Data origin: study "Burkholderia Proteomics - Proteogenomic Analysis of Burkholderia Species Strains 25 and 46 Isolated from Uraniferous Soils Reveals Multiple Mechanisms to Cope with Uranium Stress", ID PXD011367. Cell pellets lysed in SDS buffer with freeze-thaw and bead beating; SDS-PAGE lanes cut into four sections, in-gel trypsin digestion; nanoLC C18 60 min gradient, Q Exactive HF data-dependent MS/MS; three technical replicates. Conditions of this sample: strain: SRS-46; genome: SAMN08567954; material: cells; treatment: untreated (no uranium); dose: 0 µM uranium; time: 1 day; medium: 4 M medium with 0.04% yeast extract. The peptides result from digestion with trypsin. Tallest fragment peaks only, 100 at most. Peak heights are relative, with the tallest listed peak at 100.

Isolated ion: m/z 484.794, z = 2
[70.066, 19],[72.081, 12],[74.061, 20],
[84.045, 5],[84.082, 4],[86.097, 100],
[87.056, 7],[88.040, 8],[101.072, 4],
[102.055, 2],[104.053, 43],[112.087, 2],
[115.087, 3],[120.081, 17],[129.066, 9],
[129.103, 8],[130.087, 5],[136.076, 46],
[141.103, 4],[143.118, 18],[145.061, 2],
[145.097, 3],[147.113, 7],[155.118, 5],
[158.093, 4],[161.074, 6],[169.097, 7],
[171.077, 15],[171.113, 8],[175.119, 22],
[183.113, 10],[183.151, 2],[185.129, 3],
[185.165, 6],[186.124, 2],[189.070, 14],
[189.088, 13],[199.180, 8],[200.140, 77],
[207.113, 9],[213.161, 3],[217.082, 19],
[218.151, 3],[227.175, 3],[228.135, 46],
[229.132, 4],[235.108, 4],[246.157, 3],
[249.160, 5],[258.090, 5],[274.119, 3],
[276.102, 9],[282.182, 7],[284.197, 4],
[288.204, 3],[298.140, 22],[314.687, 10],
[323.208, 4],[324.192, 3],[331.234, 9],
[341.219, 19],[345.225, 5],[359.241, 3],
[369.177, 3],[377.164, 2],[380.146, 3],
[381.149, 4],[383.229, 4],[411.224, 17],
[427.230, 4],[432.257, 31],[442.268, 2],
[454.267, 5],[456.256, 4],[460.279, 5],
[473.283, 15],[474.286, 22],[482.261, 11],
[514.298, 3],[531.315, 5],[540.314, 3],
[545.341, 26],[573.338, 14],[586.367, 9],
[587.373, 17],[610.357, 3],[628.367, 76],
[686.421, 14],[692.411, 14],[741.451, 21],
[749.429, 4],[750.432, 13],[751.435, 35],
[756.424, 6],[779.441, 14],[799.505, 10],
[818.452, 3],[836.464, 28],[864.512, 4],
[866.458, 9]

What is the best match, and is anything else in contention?
NLIPAELAK (prob. 0.99)

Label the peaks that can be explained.
mz,ion
86.097,immonium L/I
200.140,a2
628.367,y6
228.135,b2
751.435,b7
298.140,internal-PAE
741.451,y7
341.219,b3
70.066,immonium P
411.224,internal-IPAE
482.261,internal-PAELA
314.687,y6^2
331.234,y3
129.103,y1-H2O
282.182,internal-IPA
147.113,y1
87.056,a1
460.279,y4
531.315,y5
84.045,immonium E-H2O
130.087,y1-NH3
84.082,immonium K-NH3
323.208,b3-H2O
610.357,y6-H2O
324.192,b3-NH3
218.151,y2
102.055,immonium E
442.268,y4-H2O
Another precursor seems to contribute: MGSFLSVAR (2+, m/z 484.26): y1 175.119, b2 189.070, y2 246.157, b3 276.102, y3 345.225, y4 432.257, y5 545.341, y6 692.411, y7 779.441, y8 836.464